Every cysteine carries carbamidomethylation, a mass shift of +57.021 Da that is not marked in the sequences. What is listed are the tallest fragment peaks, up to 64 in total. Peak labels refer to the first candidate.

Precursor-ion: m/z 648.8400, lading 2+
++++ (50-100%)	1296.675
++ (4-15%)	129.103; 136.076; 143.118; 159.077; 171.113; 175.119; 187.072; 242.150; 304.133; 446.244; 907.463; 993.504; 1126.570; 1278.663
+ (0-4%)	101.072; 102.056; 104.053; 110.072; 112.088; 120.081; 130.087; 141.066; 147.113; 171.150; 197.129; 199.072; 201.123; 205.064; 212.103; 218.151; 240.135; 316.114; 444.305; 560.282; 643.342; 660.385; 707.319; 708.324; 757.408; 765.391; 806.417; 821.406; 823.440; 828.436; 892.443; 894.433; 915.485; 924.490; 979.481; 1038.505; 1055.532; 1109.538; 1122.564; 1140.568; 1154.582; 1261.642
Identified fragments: 102.056 immonium E; 104.053 immonium M; 112.088 immonium R-NH3; 136.076 immonium Y; 143.118 a2; 171.113 b2; 175.119 y1; 242.150 b3; 304.133 int. AMT; 444.305 y3; 660.385 y5; 806.417 y6-NH3; 823.440 y6; 907.463 y7-NH3; 924.490 y7; 1038.505 y8-NH3; 1055.532 y8; 1109.538 y9-NH3; 1122.564 b10; 1126.570 y9; 1296.675 prec
Leading candidate: GLAMTYSELRR 99%
Mods: none
Theoretical neutral mass: 1295.6656 Da
Mass error: -0.1 ppm
Share of listed intensity explained: 65%
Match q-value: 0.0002

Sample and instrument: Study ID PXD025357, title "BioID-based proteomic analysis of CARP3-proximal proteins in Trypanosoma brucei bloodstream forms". Origin (species): Trypanosoma brucei. BioID streptavidin enrichment; short SDS-PAGE single band, reduction, alkylation, in-gel trypsin digest; nanoLC C18 108 min gradient on Q Exactive, positive mode, top-12 data-dependent HCD. Experimental condition: material: cells; time: bloodstream form. Digestion protease: trypsin. Run on Q Exactive. Multiply charged fragments may be listed at their singly charged m/z, since the data were charge-deconvoluted.